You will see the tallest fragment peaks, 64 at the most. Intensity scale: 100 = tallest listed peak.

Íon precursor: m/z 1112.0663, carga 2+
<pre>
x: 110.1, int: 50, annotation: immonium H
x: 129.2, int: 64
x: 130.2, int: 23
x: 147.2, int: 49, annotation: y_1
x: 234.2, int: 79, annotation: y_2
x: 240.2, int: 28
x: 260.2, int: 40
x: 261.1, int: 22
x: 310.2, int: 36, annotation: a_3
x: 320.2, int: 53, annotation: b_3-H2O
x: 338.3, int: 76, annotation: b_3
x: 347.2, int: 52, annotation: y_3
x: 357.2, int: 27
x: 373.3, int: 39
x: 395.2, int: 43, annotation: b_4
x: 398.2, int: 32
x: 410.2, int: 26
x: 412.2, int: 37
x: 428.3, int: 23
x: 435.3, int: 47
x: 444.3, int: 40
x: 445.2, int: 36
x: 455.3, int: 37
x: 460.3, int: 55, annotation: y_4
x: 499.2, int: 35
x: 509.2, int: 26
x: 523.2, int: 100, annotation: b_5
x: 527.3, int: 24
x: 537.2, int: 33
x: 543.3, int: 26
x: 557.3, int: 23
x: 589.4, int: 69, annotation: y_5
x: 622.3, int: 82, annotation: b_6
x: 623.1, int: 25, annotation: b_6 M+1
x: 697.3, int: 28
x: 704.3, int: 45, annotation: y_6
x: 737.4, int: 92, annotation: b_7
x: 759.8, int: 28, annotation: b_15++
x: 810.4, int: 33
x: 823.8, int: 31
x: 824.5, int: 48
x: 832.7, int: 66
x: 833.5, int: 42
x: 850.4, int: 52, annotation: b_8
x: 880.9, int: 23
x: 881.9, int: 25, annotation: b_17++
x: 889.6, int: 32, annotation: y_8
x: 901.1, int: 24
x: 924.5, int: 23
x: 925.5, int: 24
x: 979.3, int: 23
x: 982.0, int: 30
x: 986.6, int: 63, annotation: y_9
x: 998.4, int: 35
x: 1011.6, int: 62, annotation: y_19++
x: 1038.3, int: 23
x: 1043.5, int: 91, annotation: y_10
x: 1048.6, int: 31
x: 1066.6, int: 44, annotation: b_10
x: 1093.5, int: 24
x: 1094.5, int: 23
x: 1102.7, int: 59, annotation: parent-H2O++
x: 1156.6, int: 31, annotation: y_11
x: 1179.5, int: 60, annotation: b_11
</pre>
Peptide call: ISHGQVDLSELGPNADELLSK at M+1 (0.90)
Intensity explained: 54%
Backbone bonds with an ion: 17 of 20
Neutral mass: 2222.118 Da (M+1 peak)
Order taken from the database: I1-S2, S9-E10, N14-A15

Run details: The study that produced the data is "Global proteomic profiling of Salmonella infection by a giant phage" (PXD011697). Digest: trypsin. MS instrument: Orbitrap Fusion Lumos. Fragment m/z values are accurate only to about 0.5.